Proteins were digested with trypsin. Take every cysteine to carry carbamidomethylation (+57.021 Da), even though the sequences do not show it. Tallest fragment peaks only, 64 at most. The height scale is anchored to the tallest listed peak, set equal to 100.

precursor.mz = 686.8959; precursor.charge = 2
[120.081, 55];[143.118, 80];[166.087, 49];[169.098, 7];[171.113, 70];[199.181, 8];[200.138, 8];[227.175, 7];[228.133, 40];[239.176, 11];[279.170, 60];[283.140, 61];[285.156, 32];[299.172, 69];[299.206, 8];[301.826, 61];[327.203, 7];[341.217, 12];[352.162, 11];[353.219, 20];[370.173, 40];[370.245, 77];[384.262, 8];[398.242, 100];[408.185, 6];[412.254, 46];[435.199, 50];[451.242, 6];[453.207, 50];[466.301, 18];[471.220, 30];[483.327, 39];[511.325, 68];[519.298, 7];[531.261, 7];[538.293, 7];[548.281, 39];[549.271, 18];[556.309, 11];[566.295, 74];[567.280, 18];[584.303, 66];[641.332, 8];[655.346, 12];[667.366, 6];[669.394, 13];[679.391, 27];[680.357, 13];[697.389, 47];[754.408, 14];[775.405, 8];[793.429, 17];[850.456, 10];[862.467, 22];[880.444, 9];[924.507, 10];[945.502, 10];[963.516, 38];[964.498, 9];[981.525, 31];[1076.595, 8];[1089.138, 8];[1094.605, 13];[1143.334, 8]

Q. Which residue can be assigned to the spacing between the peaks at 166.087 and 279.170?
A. The interval measures 113.083 and matches leucine or isoleucine (L/I), residue mass 113.084.

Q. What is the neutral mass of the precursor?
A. 1371.777 Da. Working: subtract the proton mass 1.00728 from the m/z, then multiply by 2.

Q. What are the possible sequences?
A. {"AVGGIIPANSTLIF": 0.99}

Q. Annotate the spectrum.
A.
| m/z | ion |
|---|---|
| 166.087 | y1+ |
| 279.170 | y2+ |
| 862.467 | y8+ |
| 171.113 | b2+ |
| 228.133 | b3+ |
| 285.156 | b4+ |
| 398.242 | b5+ |
| 511.325 | b6+ |
| 963.516 | b11-H2O+ |
| 143.118 | a2+ |
| 200.138 | a3+ |
| 370.245 | a5+ |
| 483.327 | a6+ |
| 283.140 | int. PAN |
| 327.203 | int. VGGI |
| 341.217 | int. GGII |
| 370.173 | int. PANS |
| 471.220 | int. PANST |
| 584.303 | int. PANSTL |
| 120.081 | F immonium |

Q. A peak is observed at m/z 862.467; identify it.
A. m/z 862.467, ion y8+, the last 8 residues (PANSTLIF), charge 1+.

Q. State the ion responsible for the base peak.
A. The signal at m/z 398.242 corresponds to b5+, namely the first 5 residues (AVGGI), charge 1+.

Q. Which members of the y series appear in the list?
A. y1, y2 and y8.

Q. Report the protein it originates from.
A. peptidylprolyl isomerase (SMACR_04446, A0A8S8ZUN0), residues 149 to 162.